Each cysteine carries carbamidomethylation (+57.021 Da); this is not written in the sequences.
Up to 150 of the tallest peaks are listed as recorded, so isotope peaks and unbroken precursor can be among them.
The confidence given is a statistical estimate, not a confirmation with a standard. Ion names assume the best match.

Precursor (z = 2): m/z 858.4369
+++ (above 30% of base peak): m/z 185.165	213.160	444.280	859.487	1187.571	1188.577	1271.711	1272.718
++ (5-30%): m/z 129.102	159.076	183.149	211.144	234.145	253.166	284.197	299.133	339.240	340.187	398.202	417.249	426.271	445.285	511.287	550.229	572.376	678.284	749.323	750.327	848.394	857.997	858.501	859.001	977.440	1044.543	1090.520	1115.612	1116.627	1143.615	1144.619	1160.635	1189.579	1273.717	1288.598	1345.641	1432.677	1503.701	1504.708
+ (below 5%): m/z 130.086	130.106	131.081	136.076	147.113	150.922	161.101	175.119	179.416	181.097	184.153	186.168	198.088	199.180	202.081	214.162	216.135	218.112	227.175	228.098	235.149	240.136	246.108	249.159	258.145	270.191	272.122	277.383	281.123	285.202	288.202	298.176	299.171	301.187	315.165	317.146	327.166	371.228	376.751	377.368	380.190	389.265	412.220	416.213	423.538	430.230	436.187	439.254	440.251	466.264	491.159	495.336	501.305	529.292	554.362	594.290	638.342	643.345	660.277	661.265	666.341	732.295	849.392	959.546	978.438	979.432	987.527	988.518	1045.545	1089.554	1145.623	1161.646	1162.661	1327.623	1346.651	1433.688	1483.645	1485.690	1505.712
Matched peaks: 129.10 y1-H2O; 130.09 y1-NH3; 130.11 y1-H2O 13C; 131.08 int AS-CO; 147.11 y1; 159.08 int AS; 183.15 int PL-CO; 184.15 int PL-CO 13C; 185.17 a2; 186.17 a2 13C; 211.14 int PL; 213.16 b2; 214.16 b2 13C; 228.10 int SGT-H2O; 246.11 int SGT; 258.15 y2-H2O; 284.20 b3; 285.20 b3 13C; 299.17 int VAQ; 317.15 int ASGT; 340.19 int PLE; 371.23 b4; 436.19 y3; 439.25 int PLEV; 501.31 a6; 511.29 b6-H2O; 529.29 b6; 550.23 y4; 594.29 y10++; 660.28 y5-H2O; 661.27 y5-NH3; 678.28 y5; 732.30 y6-NH3; 749.32 y6; 750.33 y6 13C; 848.39 y7; 849.39 y7 13C; 977.44 y8; 978.44 y8 13C; 1090.52 y9; 1187.57 y10; 1188.58 y10 13C; 1189.58 y10 13C2; 1327.62 y12-H2O; 1345.64 y12; 1346.65 y12 13C; 1432.68 y13; 1433.69 y13 13C; 1485.69 y14-H2O; 1503.70 y14; 1504.71 y14 13C; 1505.71 y14 13C2
Putative IDs:
1. VIASGTPLEVAQNCEK, probability 99%
Formula: C72H122N20O26S
Intensity explained: 45%
Cleavages seen: 12 of 15
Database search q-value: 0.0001
Precursor neutral mass: 1714.859 Da
Likely co-fragmented peptide: IRFPESSGIGVKPISK (2+), giving 234.15 y2; 270.19 b2; 444.28 y4; 572.38 y5; 987.53 b9; 1044.54 b10; 1143.62 b11; 1271.71 b12

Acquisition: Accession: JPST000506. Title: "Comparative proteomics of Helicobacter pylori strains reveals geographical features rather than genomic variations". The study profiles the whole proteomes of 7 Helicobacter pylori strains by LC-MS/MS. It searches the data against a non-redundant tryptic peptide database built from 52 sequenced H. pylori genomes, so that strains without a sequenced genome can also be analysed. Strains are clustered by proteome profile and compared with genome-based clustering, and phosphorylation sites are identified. Sample details: organism: Helicobacter pylori. Digest: trypsin.